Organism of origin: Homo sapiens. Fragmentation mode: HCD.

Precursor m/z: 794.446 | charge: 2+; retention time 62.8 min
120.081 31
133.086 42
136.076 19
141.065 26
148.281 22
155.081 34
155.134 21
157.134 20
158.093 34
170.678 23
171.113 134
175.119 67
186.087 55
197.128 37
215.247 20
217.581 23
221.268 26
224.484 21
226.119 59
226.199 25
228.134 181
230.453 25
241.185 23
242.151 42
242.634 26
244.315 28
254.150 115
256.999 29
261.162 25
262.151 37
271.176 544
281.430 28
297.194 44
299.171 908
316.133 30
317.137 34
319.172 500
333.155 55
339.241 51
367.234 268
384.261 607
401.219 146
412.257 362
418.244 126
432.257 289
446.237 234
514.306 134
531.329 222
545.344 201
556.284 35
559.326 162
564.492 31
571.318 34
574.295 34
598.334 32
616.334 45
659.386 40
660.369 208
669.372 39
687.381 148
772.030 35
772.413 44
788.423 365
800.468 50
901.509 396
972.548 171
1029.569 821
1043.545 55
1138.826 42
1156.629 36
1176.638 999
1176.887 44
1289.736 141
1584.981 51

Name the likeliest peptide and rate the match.
- LGGAIFGALQDILGSR | high

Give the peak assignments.
120.08 immonium F, 158.09 y1-NH3, 171.11 b2, 175.12 y1, 186.09 int GGA, 228.13 b3, 242.15 int LQ, 261.16 int IF, 262.15 y2, 271.18 a4, 299.17 b4, 319.17 y3, 384.26 a5, 412.26 b5, 432.26 y4, 531.33 a6, 545.34 y5, 559.33 b6, 598.33 b7-H2O, 659.39 a8, 660.37 y6, 669.37 b8-H2O, 687.38 b8, 788.42 y7, 800.47 b9, 901.51 y8, 972.55 y9, 1029.57 y10, 1043.55 b11, 1156.63 b12, 1176.64 y11

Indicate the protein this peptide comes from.
Actin-related protein 10 (ACTR10, Q9NZ32), residues 356 to 371.

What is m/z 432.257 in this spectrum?
The ion at m/z 432.257 is y4, corresponding to the last 4 residues (LGSR), charge 1+.

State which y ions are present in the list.
y1, y2, y3, y4, y5, y6, y7, y8, y9, y10 and y11.

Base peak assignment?
The peak at m/z 1176.638 belongs to y11, i.e. the last 11 residues (FGALQDILGSR), charge 1+.